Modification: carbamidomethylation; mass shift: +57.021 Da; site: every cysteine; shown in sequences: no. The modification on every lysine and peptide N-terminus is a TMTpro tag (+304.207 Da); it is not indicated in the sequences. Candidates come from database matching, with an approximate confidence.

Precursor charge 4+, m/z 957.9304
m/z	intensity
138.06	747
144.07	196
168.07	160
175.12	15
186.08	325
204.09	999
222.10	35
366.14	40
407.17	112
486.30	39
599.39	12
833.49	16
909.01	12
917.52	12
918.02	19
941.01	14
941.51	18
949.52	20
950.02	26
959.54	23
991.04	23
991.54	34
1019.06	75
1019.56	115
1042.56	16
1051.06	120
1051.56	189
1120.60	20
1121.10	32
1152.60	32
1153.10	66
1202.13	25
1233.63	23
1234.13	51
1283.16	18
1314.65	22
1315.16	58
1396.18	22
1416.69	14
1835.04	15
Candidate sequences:
1) M[+15.9949]IENGSLSFLPTLR with an N-glycan of about 1931 Da, composition not settled (90%)
Observed mass: 3827.692 Da
Assignments: 138.06 [oxonium HexNAc fragment], 144.07 [oxonium HexNAc fragment], 168.07 [oxonium HexNAc-2H2O], 175.12 [y1], 186.08 [oxonium HexNAc-H2O], 204.09 [oxonium HexNAc], 366.14 [oxonium HexHexNAc], 486.30 [y4], 599.39 [y5], 833.49 [y7], 949.52 [Y0++], 950.02 [Y0++ isotope], 1051.06 [Y1++], 1051.56 [Y1++ isotope], 1233.63 [Y3++], 1234.13 [Y3++ isotope], 1314.65 [Y4++], 1315.16 [Y4++ isotope]

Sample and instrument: The sample analysed here came from Homo sapiens. Conditions of this sample: material: aortic valve leaflet; extract: guanidine HCl extract, glycopeptide enriched (HILIC-Z); multiplexed groups: control valve, noncalcified and calcified regions of diseased valve, pooled reference. Digestion enzyme: trypsin. Fragmentation by HCD; spectra measured on Orbitrap Ascend.